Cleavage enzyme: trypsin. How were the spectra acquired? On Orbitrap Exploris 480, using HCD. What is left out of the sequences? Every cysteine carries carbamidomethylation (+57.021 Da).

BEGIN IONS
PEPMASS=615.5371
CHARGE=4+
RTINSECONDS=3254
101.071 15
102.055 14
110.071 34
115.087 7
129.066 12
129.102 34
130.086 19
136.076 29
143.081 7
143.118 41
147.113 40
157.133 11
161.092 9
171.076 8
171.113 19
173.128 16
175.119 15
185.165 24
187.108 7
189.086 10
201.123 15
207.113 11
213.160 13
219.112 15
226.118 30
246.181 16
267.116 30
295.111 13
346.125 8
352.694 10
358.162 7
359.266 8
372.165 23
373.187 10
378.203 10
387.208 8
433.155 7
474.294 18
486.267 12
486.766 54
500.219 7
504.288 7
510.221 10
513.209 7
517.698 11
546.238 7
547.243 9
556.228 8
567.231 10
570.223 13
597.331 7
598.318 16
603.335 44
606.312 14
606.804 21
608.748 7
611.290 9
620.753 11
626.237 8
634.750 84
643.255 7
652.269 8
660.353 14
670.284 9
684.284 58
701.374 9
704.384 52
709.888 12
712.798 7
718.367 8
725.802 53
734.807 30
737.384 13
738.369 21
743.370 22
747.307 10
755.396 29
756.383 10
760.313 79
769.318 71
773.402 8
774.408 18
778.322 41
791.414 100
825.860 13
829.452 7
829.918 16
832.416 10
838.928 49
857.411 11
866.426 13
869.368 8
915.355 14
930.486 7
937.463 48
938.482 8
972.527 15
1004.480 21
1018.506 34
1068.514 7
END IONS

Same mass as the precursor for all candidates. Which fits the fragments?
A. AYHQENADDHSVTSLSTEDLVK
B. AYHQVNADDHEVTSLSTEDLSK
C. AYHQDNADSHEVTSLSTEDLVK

The answer is C. Match counts for b and y ions: 14 for A, 3 for B and 16 for C.

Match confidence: 99%
Identified fragments: immonium Q 101.071 | immonium E 102.055 | immonium H 110.071 | y1-18 129.102 | y1-17 130.086 | immonium Y 136.076 | y1 147.113 | internal-TS-28 161.092 | internal-TS-18 171.076 | internal-VT-28 173.128 | internal-LV-28 185.165 | internal-TS 189.086 | internal-VT 201.123 | a2 207.113 | internal-LV 213.160 | y2 246.181 | internal-TED 346.125 | y6^2 352.694 | internal-EDL 358.162 | y3 359.266 | b3 372.165 | y7-18^2 387.208 | internal-STED 433.155 | y4 474.294 | b4 500.219 | b10^2 570.223 | y5 603.335 | b11-17^2 626.237 | b11^2 634.750 | b12^2 684.284 | y6 704.384 | b13-18^2 725.802 | b13^2 734.807 | b14-18^2 769.318 | y7-18 773.402 | b14^2 778.322 | y7 791.414 | b15-18^2 825.860 | y16-17^2 857.411 | b16-18^2 869.368 | b8 915.355